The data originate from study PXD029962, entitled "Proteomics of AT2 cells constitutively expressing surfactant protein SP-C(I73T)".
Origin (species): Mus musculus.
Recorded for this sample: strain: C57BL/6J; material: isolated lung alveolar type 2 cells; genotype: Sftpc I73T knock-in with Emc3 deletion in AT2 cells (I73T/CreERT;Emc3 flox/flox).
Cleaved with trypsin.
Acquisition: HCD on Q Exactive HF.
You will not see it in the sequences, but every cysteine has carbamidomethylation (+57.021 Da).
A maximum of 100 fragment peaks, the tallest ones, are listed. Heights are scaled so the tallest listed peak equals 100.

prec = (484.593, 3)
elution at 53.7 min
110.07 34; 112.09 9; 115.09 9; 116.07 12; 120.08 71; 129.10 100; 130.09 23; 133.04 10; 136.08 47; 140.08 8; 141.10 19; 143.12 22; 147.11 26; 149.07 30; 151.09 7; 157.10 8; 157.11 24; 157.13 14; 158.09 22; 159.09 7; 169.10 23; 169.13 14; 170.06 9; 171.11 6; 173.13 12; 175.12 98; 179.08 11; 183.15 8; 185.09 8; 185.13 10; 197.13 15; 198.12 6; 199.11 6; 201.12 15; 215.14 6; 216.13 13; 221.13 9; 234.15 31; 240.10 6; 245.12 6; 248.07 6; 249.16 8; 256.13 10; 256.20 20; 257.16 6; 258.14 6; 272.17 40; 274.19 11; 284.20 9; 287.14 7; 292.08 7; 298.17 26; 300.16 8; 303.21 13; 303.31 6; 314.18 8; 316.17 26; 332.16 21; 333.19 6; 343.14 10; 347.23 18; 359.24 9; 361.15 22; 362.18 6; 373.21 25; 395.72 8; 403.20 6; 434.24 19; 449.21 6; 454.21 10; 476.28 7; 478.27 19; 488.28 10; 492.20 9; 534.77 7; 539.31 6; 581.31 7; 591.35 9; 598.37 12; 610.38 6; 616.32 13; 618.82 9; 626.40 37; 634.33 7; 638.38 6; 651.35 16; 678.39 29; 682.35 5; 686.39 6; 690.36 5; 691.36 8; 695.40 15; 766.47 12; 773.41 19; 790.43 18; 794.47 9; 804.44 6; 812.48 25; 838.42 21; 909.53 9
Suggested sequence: KSPAFMPFSAGRR - 0.90
Molecular formula: C65H102N20O16S | Explained intensity: 20% | Bonds covered: 5 of 12 | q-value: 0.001 | Protein's organism: Mus musculus | Order not fixed by the main ion series: K1-S2, F5-M6, P7-R12
Marked peaks: y1 +R 175.12; y7 790.43; y7 2+ 395.72; y9 2+ +FM 534.77; y11 2+ +PA 618.82; b2 +KS 216.13; b3 2+ +P 157.10; y1-H2O 157.11; y1-NH3 158.09; y7-NH3 773.41; b2-H2O 198.12; b2-NH3 199.11; imm R-NH3 112.09; imm F 120.08